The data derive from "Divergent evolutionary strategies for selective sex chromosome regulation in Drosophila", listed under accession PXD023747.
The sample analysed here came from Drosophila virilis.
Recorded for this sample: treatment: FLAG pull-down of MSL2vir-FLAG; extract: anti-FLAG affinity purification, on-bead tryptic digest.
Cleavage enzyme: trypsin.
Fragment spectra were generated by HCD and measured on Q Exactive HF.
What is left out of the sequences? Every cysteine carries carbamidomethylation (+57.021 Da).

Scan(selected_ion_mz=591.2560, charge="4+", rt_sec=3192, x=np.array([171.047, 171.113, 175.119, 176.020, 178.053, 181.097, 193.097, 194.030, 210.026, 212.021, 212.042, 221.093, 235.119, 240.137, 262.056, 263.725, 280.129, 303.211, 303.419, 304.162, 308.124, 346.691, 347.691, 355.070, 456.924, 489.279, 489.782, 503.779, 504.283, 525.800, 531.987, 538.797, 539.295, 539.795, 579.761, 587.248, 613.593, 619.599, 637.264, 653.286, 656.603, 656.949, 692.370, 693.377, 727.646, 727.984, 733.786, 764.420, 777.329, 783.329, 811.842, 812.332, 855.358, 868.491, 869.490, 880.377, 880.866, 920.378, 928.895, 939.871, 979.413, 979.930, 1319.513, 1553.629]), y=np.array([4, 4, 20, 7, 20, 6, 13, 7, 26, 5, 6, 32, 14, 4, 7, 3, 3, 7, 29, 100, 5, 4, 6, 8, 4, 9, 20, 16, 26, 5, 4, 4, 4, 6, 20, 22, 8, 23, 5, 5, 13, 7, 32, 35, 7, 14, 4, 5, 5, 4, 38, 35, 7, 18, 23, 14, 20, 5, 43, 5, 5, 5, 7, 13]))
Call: YGSPTPHGYEDFSRDSFDER
Match confidence: almost certain, 99%
PTMs: none
Theoretical neutral mass: 2360.9934 Da
Intensity explained: 42%
Cleavages seen: 11 of 19
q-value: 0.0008
Organism: Drosophila virilis
Order taken from the database: Y1-G2, Y9-D11, F12-D15, S16-D18
Ion assignments: 175.119: y1 | 193.097: a2 | 221.093: b2 | 235.119: PH internal | 280.129: a3 | 304.162: y2 | 308.124: b3 | 579.761: y9++ | 587.248: y14+++ | 619.599: y15+++ | 653.286: y5 | 783.329: y12++ | 811.842: y13++ | 855.358: b15++ | 880.377: y14++ | 920.378: y15-NH3++ | 928.895: y15++ | 979.413: y16++